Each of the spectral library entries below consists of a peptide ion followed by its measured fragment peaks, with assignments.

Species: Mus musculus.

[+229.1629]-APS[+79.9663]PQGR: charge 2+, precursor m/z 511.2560
110.072,5
112.088,8 "imm(R-NH3)"
115.087,5
116.071,3
121.044,3
136.063,8
152.057,5
158.093,9 "y(1)-NH3"
167.082,6
173.150,8
175.120,21 "y(1)"
186.154,5
195.077,8
215.115,5 "y(2)-NH3"
226.120,10 "int PQ"
229.168,3
230.171,64 "whole tag"
232.076,5
232.141,9 "y(2)"
248.182,4
268.674,43
273.213,30 "a(1)"
282.672,7
291.185,8
301.208,51 "b(1)"
323.136,8
346.701,3
376.277,17
380.158,3
397.221,3
398.262,4 "b(2)"
423.200,3
439.243,5 "y(4)-H2O"
440.227,8 "y(4)-NH3"
453.263,9
457.254,58 "y(4)"
461.768,4
462.268,100 "p-H3PO4 2+"
467.283,45 "b(3)-H3PO4"
470.774,5
471.274,88
471.699,6
473.331,3
485.294,19
491.305,5
526.275,4 "y(5)-H3PO4"
554.271,8
606.301,5
620.348,3
621.351,3
623.329,37 "y(6)-H3PO4"
641.340,15
691.386,5
692.392,12 "b(5)-H3PO4"
694.365,3
710.407,3
712.377,3
749.419,3 "b(6)-H3PO4"
751.389,8
767.427,4
768.413,35
769.412,48
786.425,12
787.423,17
P(correct): 99%

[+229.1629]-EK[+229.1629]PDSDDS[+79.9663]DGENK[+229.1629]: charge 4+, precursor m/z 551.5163
110.060,6
110.072,15
133.043,10
136.076,8
167.056,6
167.082,7
175.120,11
187.072,7
213.088,6
230.171,81 "whole tag"
232.112,10
239.096,9
241.083,8
268.158,11
282.156,22
303.677,13
313.244,8
317.673,9
321.156,8
330.271,7
345.197,22
354.200,11
358.740,12 "b(2) 2+"
359.192,13
362.224,6
363.746,8
368.198,24
376.276,100 "y(1)"
376.712,6
393.703,6
425.211,6
426.201,7
426.767,11
434.216,19
438.267,7
439.208,6
448.213,13
464.780,30 "b(4) 2+"
473.294,15 "y(2)-NH3"
473.329,15
486.267,6
487.308,15
489.361,9
490.320,42 "y(2)"
494.603,10
500.272,36
500.606,52
503.954,16
505.319,96
508.293,9 "b(5) 2+"
534.971,8
542.313,7
556.804,6 "b(6)-H2O 2+"
565.810,25 "b(6) 2+"
566.311,28 "b(6) 2+ isotope"
590.408,6
604.388,48
658.327,11
671.841,9
715.349,13 "b(9)-H3PO4 2+"
735.389,7
743.860,15 "b(10)-H3PO4 2+"
764.419,27
865.468,9
P(correct): 85%
Lower-ranked matches: [+229.1629]-EK[+229.1629]PDS[+79.9663]DDSDGENK[+229.1629] - 15%

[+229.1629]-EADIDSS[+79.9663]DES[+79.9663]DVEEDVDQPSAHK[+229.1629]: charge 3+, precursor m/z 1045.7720
110.072,15 "imm(H)"
138.055,4
147.113,6
156.077,5
167.082,4
185.056,4
187.108,6 "int DV-CO"
199.072,4
201.124,10 "int DI-CO"
209.093,4
215.103,5 "int DV"
226.119,7 "int QP"
227.067,4 "int DE-H2O"
227.103,4
229.119,5 "int DI"
230.171,50 "whole tag"
241.082,12 "int EE-H2O"
244.093,6 "int DQ"
245.077,6 "int DE"
254.078,8
257.171,15 "y(2) 2+"
259.093,4 "int EE"
260.197,7
279.135,4
292.690,4 "y(3) 2+"
296.088,6
309.145,10
314.099,4
331.218,7 "a(1)"
356.110,9 "int EED-H2O"
359.214,17 "b(1)"
367.161,5
374.121,5 "int EED"
376.276,57 "y(1)"
383.121,5
384.733,10 "y(5) 2+"
398.261,4
430.250,10 "b(2)"
439.757,4 "y(6)-H2O 2+"
440.247,9 "y(6)-NH3 2+"
513.336,39 "y(2)"
513.732,5
545.278,64 "b(3)"
549.158,4
567.169,14
584.372,11 "y(3)"
658.363,19 "b(4)"
661.274,5
670.280,17
671.405,17 "y(4)"
701.405,4
705.818,4
755.378,6 "b(5)-H2O"
768.458,50 "y(5)"
773.390,100 "b(5)"
842.409,4 "b(6)-H2O"
860.421,7 "b(6)"
878.503,4 "y(6)-H2O"
879.490,15 "y(6)-NH3"
929.443,5 "b(7)-H3PO4"
1011.545,6 "y(7)"
1026.461,12
1339.552,9
1357.557,4
P(correct): 95%

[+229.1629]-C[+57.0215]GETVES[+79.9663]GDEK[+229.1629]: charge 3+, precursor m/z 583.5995
110.072,10
133.044,21 "imm(C(cam))"
136.076,11
157.061,11
167.082,4
173.150,4
175.072,7
175.120,4
179.049,5
181.061,4
189.087,4
203.067,14
210.088,6
217.083,5
220.076,7
230.171,48 "whole tag"
238.083,11
242.078,7
248.071,8
249.072,9
254.078,4
307.105,5
345.087,7
345.198,7
353.110,12
363.098,7
371.725,5
376.277,54 "y(1)"
385.722,8
388.202,4
390.202,9 "b(1)"
416.235,7
421.259,4
445.263,9
447.224,14 "b(2)"
461.953,4
473.257,49
487.309,18 "y(2)-H2O"
505.320,41 "y(2)"
544.331,39
548.271,11 "a(3)"
571.320,6
572.326,100
576.266,54 "b(3)"
620.347,11 "y(3)"
633.288,11
643.400,8
649.320,17 "a(4)"
659.304,25 "b(4)-H2O"
671.395,43
677.315,62 "b(4)"
677.366,5 "y(4)"
703.348,5
740.416,9
746.390,8 "y(5)-H3PO4"
748.388,11 "a(5)"
758.371,5 "b(5)-H2O"
770.438,5
774.380,4
776.384,14 "b(5)"
803.430,6
831.427,6
857.423,11
875.433,14 "y(6)-H3PO4"
P(correct): 99%